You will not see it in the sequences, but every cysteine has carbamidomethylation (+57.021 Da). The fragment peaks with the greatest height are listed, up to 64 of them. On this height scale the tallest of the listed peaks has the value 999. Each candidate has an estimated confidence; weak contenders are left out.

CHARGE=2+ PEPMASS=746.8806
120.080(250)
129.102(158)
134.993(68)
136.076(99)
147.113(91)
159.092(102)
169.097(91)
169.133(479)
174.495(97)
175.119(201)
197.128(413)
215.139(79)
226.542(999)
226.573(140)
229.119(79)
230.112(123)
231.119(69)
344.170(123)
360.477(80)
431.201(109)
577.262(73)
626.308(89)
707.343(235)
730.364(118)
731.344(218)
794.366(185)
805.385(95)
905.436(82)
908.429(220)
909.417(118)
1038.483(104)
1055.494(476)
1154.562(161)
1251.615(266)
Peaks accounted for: 175.119 (y1) | 707.343 (y6) | 908.429 (y8) | 1055.494 (y9) | 1154.562 (y10) | 1251.615 (y11) | 626.308 (y11++) | 120.080 (Imm-F)
Putative peptide: AGIPVFNSPFSNSR
Estimated confidence: 99%
Modifications: none
Formula: C67H101N19O20
Calculated monoisotopic mass: 1491.7470 Da
Mass error: -0.3 ppm
Matched intensity: 30%
Cleavages seen: 6 of 13
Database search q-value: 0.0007
Precursor neutral mass: 1491.747 Da
Stretches of unproven order: A1-I3, N7-S8, P9-S13

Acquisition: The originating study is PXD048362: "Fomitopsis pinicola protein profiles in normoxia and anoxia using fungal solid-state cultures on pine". The sample was taken from Fomitopsis pinicola. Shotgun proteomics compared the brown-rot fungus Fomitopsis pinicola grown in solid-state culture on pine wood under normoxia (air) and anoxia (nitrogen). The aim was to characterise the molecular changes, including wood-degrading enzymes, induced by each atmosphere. Digested with trypsin. These spectra were measured on Orbitrap Exploris 480.